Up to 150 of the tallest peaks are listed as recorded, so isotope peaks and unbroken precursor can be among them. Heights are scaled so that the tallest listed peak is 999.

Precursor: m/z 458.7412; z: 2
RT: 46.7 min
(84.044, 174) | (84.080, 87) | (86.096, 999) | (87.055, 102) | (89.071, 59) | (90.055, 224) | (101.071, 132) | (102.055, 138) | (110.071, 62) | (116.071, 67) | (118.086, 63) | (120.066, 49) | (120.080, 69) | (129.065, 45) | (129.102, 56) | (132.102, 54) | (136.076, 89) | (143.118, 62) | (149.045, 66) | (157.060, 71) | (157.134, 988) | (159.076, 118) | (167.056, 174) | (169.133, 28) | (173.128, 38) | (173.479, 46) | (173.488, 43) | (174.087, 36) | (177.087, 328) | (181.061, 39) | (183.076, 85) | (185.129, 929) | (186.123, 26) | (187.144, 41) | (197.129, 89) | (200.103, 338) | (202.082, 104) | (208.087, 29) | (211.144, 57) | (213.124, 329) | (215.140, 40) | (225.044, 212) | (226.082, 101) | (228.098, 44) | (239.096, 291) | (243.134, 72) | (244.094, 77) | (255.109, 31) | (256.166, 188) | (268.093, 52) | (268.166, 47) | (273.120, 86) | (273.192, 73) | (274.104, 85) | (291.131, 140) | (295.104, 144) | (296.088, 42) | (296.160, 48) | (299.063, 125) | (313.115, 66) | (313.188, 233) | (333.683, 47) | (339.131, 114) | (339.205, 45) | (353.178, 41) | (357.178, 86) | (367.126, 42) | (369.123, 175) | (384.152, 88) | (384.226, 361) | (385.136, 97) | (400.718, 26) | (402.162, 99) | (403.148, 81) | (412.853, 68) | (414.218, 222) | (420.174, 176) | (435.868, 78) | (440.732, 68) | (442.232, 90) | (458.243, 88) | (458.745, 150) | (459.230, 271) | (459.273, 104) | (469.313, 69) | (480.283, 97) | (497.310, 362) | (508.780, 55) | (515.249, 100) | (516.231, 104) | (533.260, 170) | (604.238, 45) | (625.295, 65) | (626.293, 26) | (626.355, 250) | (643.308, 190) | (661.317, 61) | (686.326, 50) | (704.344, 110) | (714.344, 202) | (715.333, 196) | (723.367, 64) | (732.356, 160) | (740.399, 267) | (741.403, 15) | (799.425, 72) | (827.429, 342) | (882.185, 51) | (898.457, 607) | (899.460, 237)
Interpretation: ALAQIENSA (near certain, 99%)
Calculated monoisotopic mass: 915.4662 Da; Share of listed intensity explained: 61%; Precursor neutral mass: 915.468 Da; Order not fixed by the main ion series: A1-L2
Peaks accounted for: 90.055 (y1), 177.087 (y2), 291.131 (y3), 420.174 (y4), 533.260 (y5), 661.317 (y6), 732.356 (y7), 185.129 (b2), 256.166 (b3), 384.226 (b4), 497.310 (b5), 626.355 (b6), 740.399 (b7), 827.429 (b8), 159.076 (y2-H2O), 273.120 (y3-H2O), 274.104 (y3-NH3), 402.162 (y4-H2O), 403.148 (y4-NH3), 515.249 (y5-H2O), 516.231 (y5-NH3), 643.308 (y6-H2O), 714.344 (y7-H2O), 715.333 (y7-NH3), 480.283 (b5-NH3), 723.367 (b7-NH3), 157.134 (a2), 469.313 (a5), 458.745 (p²⁺), 174.087 (int. NS-CO), 200.103 (int. AQ), 202.082 (int. NS), 215.140 (int. IE-CO), 226.082 (int. EN-H2O), 243.134 (int. IE), 244.094 (int. EN), 313.188 (int. LAQ), 357.178 (int. IEN), 442.232 (int. AQIE), 84.044 (imm. E-H2O), 86.096 (imm. L/I), 87.055 (imm. N), 101.071 (imm. Q), 102.055 (imm. E), 741.403 (b7+i)

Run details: Sample: Homo sapiens. The sample: run type: fraction series; strain: SK-N-MC expressing HLA-A*02:01; material: cells; health: Ewing sarcoma; treatment: untreated; extract: HLA class I peptides (bb7.2 immunoprecipitation); fraction: 2. Enzyme: none (no digestion step). The spectra were recorded on Orbitrap Fusion.